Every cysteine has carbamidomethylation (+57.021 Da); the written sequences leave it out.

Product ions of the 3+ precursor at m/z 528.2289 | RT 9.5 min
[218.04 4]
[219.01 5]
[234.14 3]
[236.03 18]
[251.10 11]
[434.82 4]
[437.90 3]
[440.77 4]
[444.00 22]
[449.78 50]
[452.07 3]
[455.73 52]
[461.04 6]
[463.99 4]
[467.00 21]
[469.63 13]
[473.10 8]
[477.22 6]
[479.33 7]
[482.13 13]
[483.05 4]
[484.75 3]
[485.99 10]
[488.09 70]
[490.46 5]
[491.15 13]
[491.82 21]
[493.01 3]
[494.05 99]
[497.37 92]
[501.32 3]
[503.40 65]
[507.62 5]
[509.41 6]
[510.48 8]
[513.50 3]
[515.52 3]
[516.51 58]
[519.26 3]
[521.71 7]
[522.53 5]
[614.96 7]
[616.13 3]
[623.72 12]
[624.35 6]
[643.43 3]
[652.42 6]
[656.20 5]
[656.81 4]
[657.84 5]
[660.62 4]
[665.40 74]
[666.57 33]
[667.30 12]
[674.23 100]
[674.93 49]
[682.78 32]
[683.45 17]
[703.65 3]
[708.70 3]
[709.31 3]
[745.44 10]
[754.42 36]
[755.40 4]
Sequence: IHTGEKPHACDTCG
Reliability: secure, 99%
Modifications: only the fixed ones; Elemental formula: C63H99N21O23S2; Precursor error: -1.0 ppm; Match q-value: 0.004; Precursor neutral mass: 1581.665 Da
Matched peaks:
m/z 674.23: b12++
m/z 503.40: b13+++
m/z 754.42: b13++
m/z 236.03: y2
m/z 623.72: b11++
m/z 251.10: b2
m/z 745.44: b13-H2O++ or b7-H2O
m/z 485.99: b9++
m/z 452.07: y4

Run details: Recorded for this sample: run type: standard; material: synthetic tryptic peptide pool. Instrument: Orbitrap Fusion ETD (fragmentation by CID). MS2 resolution: low (0.5 m/z tolerance). Sample: chemically synthesised peptides.